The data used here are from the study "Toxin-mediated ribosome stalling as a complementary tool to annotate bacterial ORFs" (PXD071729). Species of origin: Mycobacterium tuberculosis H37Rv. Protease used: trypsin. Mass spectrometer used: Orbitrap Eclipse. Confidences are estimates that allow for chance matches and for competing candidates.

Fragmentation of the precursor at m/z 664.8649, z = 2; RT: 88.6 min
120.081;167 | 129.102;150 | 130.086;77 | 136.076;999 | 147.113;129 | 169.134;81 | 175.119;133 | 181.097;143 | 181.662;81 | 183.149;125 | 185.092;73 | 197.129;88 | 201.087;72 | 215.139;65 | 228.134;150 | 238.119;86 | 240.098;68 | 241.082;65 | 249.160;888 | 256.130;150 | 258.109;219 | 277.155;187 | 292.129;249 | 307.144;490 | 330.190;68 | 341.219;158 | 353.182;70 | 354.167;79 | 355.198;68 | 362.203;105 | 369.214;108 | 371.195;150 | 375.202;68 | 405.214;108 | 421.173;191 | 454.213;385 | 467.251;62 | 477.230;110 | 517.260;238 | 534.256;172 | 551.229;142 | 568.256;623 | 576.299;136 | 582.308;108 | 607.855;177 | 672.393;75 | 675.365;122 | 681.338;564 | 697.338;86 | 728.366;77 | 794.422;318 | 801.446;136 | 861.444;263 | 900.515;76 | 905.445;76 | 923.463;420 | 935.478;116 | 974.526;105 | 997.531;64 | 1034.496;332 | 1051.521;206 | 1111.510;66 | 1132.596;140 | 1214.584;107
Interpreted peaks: 147.113 [y1], 362.203 [y3], 477.230 [y4], 576.299 [y5], 675.365 [y6], 861.444 [y7], 974.526 [y8], 1132.596 [y10], 197.129 [b2], 355.198 [b4], 129.102 [y1-H2O], 130.086 [y1-NH3], 169.134 [a2]
Assignment: VPSAIWVVDTNK, high, 90%
PTMs: none | Mass error: +1.2 ppm | Share of listed intensity explained: 14%
Looks chimeric with: IYQEIINFC[Carbamidomethyl]K (2+, m/z 664.34): 277.155 [b2], 307.144 [y2], 405.214 [b3], 454.213 [y3], 534.256 [b4], 568.256 [y4], 681.338 [y5], 794.422 [y6], 923.463 [y7], 1051.521 [y8], 1214.584 [y9]